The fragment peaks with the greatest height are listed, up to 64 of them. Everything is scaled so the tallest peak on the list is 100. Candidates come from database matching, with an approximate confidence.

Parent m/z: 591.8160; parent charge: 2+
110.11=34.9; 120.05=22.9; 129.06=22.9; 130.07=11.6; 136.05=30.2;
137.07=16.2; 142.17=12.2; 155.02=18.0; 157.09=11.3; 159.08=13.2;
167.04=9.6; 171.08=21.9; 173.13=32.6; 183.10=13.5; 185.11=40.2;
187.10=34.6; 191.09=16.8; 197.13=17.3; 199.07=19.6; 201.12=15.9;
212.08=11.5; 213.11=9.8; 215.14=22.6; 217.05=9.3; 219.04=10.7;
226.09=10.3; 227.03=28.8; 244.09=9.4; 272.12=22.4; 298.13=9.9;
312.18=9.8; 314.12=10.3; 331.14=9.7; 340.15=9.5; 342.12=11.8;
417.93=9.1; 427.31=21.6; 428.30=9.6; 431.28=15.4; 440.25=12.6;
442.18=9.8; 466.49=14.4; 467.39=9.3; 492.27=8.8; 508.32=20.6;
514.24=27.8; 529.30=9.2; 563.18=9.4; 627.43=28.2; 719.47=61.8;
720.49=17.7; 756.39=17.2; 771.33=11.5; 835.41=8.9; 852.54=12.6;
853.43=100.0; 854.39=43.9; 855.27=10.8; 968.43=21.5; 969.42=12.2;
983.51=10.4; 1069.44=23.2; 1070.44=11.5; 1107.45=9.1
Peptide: ITDPEILESR[Label:13C(6)15N(4)]
Match confidence: confident, 99%
Molecular formula: C44[13C]6H85N9[15N]4O19
Calculated mass: 1181.6167 Da
Error: +0.6 ppm
Intensity explained: 41%
From protein: 5-oxoprolinase (OPLAH, O14841)
Neutral mass: 1181.617 Da
Order not fixed by the main ion series: L7-E8
Fragment annotation: y1 +R[Label:13C(6)15N(4)] at 185.11; y2 +S at 272.12; y4 +LE at 514.24; y5 +I at 627.43; y5²⁺ at 314.12; y6 +E at 756.39; y7 +P at 853.43; y8 +D at 968.43; y9 +T at 1069.44; b2 +IT at 215.14; y1-H2O at 167.04; y7-H2O at 835.41; b2-H2O at 197.13; b3-H2O at 312.18; a2 at 187.10; b4 or y7²⁺ at 427.31; y7 13C at 854.39; y8 13C at 969.42; y9 13C at 1070.44

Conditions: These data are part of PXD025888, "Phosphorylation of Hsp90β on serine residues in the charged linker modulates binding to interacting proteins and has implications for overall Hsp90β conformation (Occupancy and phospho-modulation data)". Taxon: Homo sapiens. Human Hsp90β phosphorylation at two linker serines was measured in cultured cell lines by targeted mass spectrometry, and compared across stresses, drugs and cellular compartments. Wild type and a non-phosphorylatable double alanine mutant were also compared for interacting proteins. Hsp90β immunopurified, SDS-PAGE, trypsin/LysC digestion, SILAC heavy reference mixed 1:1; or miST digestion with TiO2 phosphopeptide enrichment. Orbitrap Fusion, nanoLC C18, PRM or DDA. Spectra from Orbitrap Fusion. Low-resolution MS/MS; allow 0.5 m/z on fragment masses.